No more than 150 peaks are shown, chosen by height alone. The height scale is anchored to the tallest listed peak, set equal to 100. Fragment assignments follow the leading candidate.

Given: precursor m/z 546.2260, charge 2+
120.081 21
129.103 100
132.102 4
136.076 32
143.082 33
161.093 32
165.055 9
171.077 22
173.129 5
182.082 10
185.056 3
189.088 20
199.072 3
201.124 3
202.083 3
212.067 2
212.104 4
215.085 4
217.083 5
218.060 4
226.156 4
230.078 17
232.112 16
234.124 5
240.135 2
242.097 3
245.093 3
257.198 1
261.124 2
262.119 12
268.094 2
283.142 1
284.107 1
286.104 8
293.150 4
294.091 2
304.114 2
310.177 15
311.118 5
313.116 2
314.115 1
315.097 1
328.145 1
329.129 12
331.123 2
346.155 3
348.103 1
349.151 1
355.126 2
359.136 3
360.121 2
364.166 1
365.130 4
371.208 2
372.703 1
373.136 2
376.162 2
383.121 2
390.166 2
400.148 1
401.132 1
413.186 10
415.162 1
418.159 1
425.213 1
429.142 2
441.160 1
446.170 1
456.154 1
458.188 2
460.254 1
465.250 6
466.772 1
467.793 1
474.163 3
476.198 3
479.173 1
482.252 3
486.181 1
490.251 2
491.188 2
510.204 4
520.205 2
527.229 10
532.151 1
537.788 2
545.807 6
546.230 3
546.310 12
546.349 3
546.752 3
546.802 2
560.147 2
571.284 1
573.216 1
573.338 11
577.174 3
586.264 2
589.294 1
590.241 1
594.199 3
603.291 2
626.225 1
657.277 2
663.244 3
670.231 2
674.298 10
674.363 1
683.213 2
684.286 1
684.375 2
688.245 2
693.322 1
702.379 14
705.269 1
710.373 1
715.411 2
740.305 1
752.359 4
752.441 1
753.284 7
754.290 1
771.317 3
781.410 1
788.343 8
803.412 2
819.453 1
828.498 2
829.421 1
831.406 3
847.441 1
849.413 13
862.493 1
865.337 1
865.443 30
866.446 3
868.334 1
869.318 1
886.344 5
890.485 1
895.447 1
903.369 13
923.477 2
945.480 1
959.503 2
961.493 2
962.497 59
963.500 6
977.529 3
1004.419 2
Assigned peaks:
120.081 immonium F
136.076 immonium Y
161.093 a2
171.077 b2-H2O
182.082 y1
189.088 b2
286.104 b3-H2O
293.150 y2-NH3
304.114 b3
310.177 y2
313.116 int(TDN-H2O)
331.123 int(TDN)
346.155 int(NCK)
365.130 int(FNC)
376.162 int(NFN)
390.166 a4
400.148 b4-H2O
401.132 b4-NH3
413.186 y3
418.159 b4
479.173 int(NFNC)
491.188 int(DNFN)
510.204 y4-NH3
527.229 y4
546.230 precursor^2
657.277 y5-NH3
674.298 y5
771.317 y6-NH3
788.343 y6
886.344 y7-NH3
903.369 y7
1004.419 y8
Match: STDNFNCKY
Confidence in the match: 99%
PTMs: none
Error: -1.4 ppm
Source protein: FYVE, RhoGEF and PH domain-containing protein 6 (FGD6, Q6ZV73)
Protein positions: 89-97
Species: Homo sapiens

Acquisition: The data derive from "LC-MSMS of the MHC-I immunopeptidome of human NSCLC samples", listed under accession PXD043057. The analysed material came from Homo sapiens. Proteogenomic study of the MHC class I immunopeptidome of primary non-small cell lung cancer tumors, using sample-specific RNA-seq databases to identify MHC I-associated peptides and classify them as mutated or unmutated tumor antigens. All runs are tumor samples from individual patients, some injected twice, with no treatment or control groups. The sample: material: lung tumor tissue; clinical group: non-small cell lung carcinoma; extract: MHC class I immunoprecipitation (W6/32), eluted peptides. The experiment did not involve protease digestion of the sample. Instrument used: orbitrap.